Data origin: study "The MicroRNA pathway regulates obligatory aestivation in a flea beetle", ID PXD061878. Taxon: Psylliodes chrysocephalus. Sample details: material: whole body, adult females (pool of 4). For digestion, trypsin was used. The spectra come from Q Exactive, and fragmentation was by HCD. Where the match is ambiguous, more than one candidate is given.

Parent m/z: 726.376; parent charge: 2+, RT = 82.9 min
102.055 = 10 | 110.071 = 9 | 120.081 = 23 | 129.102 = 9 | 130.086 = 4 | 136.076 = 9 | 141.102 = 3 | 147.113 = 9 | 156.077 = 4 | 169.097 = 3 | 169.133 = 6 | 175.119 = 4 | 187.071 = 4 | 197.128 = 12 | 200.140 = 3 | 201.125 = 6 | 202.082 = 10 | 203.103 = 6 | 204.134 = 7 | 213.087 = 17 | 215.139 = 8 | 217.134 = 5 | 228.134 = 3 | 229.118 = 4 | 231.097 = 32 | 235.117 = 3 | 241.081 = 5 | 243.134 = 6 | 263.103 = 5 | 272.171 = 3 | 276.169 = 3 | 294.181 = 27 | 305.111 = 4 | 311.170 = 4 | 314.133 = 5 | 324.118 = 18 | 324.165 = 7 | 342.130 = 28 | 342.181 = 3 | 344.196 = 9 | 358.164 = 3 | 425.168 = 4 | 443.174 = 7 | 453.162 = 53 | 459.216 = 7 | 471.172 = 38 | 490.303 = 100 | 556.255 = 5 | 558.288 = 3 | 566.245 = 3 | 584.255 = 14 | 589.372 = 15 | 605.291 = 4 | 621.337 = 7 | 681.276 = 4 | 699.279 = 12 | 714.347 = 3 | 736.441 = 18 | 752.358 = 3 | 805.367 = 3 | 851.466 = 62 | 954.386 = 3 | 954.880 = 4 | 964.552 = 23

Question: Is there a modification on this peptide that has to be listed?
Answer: No.

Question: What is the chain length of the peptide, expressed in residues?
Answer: Length: 12 residues.

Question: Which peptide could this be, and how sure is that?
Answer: QETEIDFVPVFK (confidence 0.99)

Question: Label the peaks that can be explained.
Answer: Imm-E 102.055, Imm-F 120.081, y1-18 129.102, y1-17 130.086, y1 147.113, int(VP-28) 169.133, int(VP) 197.128, int(ID-28) 201.125, int(ET-28) 203.103, int(ET-18) 213.087, int(EI-28) 215.139, int(ID) 229.118, int(ET) 231.097, b2-17 241.081, int(EI) 243.134, int(DF) 263.103, y2-18 276.169, y2 294.181, b3-17 342.130, int(FVP) 344.196, b4-17 471.172, y4 490.303, b5-17 584.255, y5 589.372, b6-17 699.279, y6 736.441, y7 851.466, y8 964.552

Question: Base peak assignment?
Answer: m/z 490.303 represents y4, namely the last 4 residues (PVFK), charge 1+.

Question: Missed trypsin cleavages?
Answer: None.

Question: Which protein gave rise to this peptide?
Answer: Serpin domain-containing protein (PSYICH_LOCUS5996, A0A9P0CN97), residues 289 to 300.

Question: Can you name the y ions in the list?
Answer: y1, y2, y4, y5, y6, y7 and y8.